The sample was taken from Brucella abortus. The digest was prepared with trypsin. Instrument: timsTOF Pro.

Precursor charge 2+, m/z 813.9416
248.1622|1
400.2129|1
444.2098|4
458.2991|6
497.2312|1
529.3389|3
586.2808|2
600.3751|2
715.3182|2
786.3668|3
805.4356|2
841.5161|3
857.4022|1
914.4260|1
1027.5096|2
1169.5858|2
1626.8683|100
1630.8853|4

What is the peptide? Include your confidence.
KAEDAAEAAGLAAPLTK
Certainty: 0.99

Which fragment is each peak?
248.1622,y2
458.2991,y4
529.3389,y5
600.3751,y6
841.5161,y9
444.2098,b4
586.2808,b6
786.3668,b8
857.4022,b9
914.4260,b10
1027.5096,b11
1169.5858,b13
497.2312,b5-H2O
805.4356,precursor-NH3++
1626.8683,precursor

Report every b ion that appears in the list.
b4, b6, b8, b9, b10, b11 and b13.